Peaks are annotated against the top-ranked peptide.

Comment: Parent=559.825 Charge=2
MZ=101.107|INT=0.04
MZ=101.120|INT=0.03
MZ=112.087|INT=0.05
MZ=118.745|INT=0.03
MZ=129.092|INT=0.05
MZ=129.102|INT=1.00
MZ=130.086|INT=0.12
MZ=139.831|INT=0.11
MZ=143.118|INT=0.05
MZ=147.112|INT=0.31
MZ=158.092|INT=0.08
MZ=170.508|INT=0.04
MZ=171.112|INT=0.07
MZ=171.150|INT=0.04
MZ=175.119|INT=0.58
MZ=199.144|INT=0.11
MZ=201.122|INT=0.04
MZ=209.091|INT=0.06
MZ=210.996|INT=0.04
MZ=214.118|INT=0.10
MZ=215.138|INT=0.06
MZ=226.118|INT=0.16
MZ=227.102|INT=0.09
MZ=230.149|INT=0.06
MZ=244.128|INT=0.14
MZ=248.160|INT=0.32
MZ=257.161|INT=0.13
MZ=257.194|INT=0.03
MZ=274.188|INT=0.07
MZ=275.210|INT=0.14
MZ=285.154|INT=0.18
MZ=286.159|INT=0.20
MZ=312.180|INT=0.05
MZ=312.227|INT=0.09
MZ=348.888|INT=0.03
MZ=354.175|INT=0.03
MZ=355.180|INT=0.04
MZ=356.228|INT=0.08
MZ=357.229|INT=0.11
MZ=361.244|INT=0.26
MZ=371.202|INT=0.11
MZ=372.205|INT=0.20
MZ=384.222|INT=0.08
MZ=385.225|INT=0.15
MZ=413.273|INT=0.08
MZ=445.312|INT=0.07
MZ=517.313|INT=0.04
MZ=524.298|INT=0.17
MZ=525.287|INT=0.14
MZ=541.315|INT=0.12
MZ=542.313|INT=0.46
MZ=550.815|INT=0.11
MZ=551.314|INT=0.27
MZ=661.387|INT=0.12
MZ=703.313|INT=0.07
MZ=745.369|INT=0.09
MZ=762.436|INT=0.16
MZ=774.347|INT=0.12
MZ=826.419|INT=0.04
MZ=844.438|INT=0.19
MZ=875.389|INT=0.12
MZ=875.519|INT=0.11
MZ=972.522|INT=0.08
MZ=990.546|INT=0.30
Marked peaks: 147.112 -> y1 +K, 275.210 -> y2 +K, 445.312 -> y4 +AV, 661.387 -> y6 +SE, 762.436 -> y7 +T, 875.519 -> y8 +L, 990.546 -> y9 +D, 244.128 -> b2 +KD, 745.369 -> b7, 844.438 -> b8 +V, 129.102 -> y1-H2O, 130.086 -> y1-NH3, 226.118 -> b2-H2O, 227.102 -> b2-NH3, 826.419 -> b8-H2O, 101.107 -> a1, 550.815 -> precursor-H2O 2+, 551.314 -> precursor-NH3 2+
Proposed peptides: {"KDLTSEAVKK": "99%"}
Mods: none; Theoretical neutral mass: 1117.6343 Da; Bonds covered: 8 of 9; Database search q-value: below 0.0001

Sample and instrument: Biological source: Marchantia polymorpha. Sample conditions: run type: fraction series; material: thallus with rhizoids; pooled conditions: Tak-1, Tak-2, Mpfer-1, Mpmri-1; extract: strong cation exchange fractionation; fraction: SCX fraction 8. Enzyme used for proteolysis: trypsin. MS instrument: Q Exactive Plus | fragmentation: HCD.